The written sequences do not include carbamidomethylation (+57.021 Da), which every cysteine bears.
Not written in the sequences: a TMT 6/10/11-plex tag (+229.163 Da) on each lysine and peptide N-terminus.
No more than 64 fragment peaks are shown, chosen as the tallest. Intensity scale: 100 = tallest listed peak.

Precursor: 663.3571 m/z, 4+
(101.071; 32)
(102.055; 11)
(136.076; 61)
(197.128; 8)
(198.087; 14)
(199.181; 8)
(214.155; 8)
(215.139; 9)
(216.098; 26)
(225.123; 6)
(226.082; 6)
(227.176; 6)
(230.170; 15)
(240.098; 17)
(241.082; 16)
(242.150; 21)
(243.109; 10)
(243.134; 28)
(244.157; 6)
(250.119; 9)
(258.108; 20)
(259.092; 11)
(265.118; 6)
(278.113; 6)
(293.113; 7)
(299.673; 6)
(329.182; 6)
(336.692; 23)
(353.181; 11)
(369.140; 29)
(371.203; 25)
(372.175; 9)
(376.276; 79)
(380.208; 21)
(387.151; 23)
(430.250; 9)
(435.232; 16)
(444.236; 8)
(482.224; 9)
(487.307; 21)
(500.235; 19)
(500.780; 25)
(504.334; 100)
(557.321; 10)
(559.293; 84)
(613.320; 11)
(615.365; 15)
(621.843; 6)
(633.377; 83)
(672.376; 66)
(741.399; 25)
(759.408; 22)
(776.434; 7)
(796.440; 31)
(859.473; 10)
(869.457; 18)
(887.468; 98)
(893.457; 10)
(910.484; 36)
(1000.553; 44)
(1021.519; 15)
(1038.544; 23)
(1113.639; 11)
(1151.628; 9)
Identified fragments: 101.07: immonium Q; 102.06: immonium E; 136.08: immonium Y; 198.09: SQ-H2O internal; 199.18: II-CO internal; 214.16: QI-CO internal; 215.14: EI-CO internal; 216.10: SQ internal; 225.12: EI-H2O internal; 227.18: II internal; 230.17: whole tag; 240.10: EQ-H2O internal; 241.08: EE-H2O internal; 242.15: QI internal; 243.11: QN internal; 243.13: EI internal; 244.16: y2-NH3 2+; 250.12: NY-CO internal; 258.11: EQ internal; 259.09: EE internal; 265.12: YE-CO internal; 278.11: NY internal; 293.11: YE internal; 329.18: ISQ internal; 369.14: EEQ-H2O internal; 372.18: EEI internal; 376.28: y1; 387.15: EEQ internal; 430.25: b2; 487.31: y2-NH3; 500.24: IEEQ internal; 504.33: y2; 559.29: b3; 615.37: y3-H2O; 633.38: y3; 672.38: b4; 741.40: b5-H2O; 759.41: b5; 796.44: y4; 859.47: a6; 869.46: b6-H2O; 887.47: b6; 893.46: y5-NH3; 910.48: y5; 1000.55: b7; 1021.52: y6-NH3; 1038.54: y6; 1113.64: b8; 1151.63: y7
Peptide: AEEISQIIEEQIQNYEQK
Match confidence: 99%
Elemental formula: C110[13C]8H190N26[15N]2O40; Calculated monoisotopic mass: 2649.3903 Da; Precursor mass error: +3.4 ppm; Explained intensity: 87%; Backbone bonds with an ion: 14 of 17; Precursor neutral mass: 2649.399 Da; Order not fixed by the main ion series: A1-E2, E9-Q11

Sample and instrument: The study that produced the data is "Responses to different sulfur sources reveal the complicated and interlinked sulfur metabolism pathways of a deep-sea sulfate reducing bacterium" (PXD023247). Sample origin: Oceanidesulfovibrio marinus. Conditions of this sample: run type: fraction series; strain: CS1; material: cells. Digestion: trypsin. The peptide ions were fragmented by HCD; the mass spectrometer was Q Exactive Plus.